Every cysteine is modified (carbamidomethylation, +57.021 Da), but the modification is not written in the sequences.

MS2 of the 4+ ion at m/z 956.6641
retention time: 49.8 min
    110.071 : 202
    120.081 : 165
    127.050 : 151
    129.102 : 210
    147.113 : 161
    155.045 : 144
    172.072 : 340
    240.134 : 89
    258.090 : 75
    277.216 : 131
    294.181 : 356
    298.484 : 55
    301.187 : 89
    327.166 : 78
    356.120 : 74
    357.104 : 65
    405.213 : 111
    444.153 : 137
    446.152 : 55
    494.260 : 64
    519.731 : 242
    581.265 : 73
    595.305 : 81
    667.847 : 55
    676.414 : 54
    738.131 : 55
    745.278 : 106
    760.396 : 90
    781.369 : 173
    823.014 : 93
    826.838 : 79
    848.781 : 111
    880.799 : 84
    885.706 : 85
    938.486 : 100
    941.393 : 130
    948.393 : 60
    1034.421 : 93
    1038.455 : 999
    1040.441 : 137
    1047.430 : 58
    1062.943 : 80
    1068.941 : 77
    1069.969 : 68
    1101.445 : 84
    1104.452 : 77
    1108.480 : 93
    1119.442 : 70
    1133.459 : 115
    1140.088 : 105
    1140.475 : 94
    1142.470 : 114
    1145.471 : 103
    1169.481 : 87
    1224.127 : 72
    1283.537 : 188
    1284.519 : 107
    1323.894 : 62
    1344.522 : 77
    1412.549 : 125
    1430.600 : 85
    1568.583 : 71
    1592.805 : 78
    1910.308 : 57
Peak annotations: 147.113 [y1 +K]; 294.181 [y2 +F]; 494.260 [y4 +AE]; 595.305 [y5 +T]; 781.369 [y7 +GE]; 941.393 [y8 +C]; 1038.455 [y9 +P]; 519.731 [y9²⁺]; 1169.481 [y10 +M]; 1283.537 [y11 +N]; 172.072 [b2 +GN]; 1101.445 [b10]; 1344.522 [b12 +EN]; 1034.421 [b18²⁺]; 129.102 [y1-H2O]; 405.213 [y3-H2O]; 1062.943 [y18-NH3²⁺]; 155.045 [b2-NH3]; 356.120 [b4-H2O]; 357.104 [b4-NH3]; 1068.941 [b19-H2O²⁺]; 1133.459 [b20-NH3²⁺]; 258.090 [internal PC]; 444.153 [internal PCGE]; 446.152 [internal SDQD]; 110.071 [imm H]; 120.081 [imm F]
First choice: GNSDQDSFLHENSLHQEESQKENMPCGETAEFK as its M+1 isotope (medium, 75%); GNSDQDSFLHENSLHQEESQ[Deamidated]KENMPCGETAEFK (very low, 10%)
Measured neutral mass: 3822.627 Da (M+1 peak)

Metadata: The analysed material came from Homo sapiens. Sample details: clinical group: histologically normal; time: adult; material: B cells; extract: basic reversed-phase peptide fractionation; method: basic reversed-phase fractionation, LTQ Orbitrap Elite; fraction: 20. Cleavage enzyme: trypsin. These are HCD spectra.